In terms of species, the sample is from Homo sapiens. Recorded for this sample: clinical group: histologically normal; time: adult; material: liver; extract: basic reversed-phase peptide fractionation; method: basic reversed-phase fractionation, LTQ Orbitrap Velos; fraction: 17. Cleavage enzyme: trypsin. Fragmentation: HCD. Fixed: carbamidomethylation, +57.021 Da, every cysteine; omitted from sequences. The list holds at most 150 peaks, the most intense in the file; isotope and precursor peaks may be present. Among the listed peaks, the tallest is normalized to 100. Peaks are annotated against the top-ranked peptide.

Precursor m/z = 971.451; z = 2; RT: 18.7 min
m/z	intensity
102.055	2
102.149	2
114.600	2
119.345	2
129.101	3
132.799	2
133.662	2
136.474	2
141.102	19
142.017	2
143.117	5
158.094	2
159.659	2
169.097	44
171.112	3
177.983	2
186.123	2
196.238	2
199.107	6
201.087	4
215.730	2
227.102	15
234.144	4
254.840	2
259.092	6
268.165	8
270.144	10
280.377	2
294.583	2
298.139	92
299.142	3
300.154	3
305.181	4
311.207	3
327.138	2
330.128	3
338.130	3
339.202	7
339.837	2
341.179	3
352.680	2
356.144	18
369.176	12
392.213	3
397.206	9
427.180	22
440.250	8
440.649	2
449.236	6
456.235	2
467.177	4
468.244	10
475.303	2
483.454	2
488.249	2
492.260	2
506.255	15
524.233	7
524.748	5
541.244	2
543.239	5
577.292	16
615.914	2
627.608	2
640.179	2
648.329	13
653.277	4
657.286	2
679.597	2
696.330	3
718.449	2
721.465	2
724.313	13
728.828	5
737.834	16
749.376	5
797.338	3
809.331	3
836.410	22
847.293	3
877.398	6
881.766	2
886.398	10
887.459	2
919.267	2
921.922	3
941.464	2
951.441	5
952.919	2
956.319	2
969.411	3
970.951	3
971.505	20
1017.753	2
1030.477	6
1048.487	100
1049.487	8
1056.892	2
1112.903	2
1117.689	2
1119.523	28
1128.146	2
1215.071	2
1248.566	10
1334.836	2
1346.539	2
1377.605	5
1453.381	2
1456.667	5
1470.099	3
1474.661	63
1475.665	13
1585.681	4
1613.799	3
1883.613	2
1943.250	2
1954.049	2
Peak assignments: immonium E (102.055), y1-H2O (129.101), int(AP-CO) (141.102), a2 (143.117), int(AP) (169.097), b2 (171.112), int(EP-CO) (199.107), int(AE) (201.087), int(EP) (227.102), y2 (234.144), int(Q[Deamidated]E) (259.092), b3 (268.165), int(PAE) (298.139), int(PAE) iso1 (299.142), y3 (305.181), a4 (311.207), int(Q[Deamidated]EA) (330.128), b4 (339.202), int(EPQ[Deamidated]) (356.144), int(APAE) (369.176), y4 (392.213), int(AEPQ[Deamidated]) (427.180), a5 (440.250), y5 (449.236), b5 (468.244), y6-H2O (488.249), y6 (506.255), int(PAEPQ[Deamidated]) (524.233), y12 2+ (524.748), int(PDSTAA) (543.239), y7 (577.292), y8 (648.329), int(PAEPQ[Deamidated]E) (653.277), y16-H2O 2+ (728.828), y16 2+ (737.834), y9 (749.376), y10 (836.410), b9-NH3 (877.398), y19 2+ (886.398), y20 2+ (921.922), y11 (951.441), y12-H2O (1030.477), y12 (1048.487), y12 iso1 (1049.487), y13 (1119.523), y14 (1248.566), y15 (1377.605), y16 (1474.661), y16 iso1 (1475.665), y17-H2O (1585.681)
Possible sequences:
1. VAPAEPQ[Deamidated]EAPDSTAAGGSASK, probability 0.99
Formula: C80H128N22O34 | Calculated mass: 1940.8963 Da | Bond coverage: 19 of 20 | Protein match: Triokinase/FMN cyclase (TKFC, Q3LXA3) | Organism: Homo sapiens | Observed mass: 1940.887 Da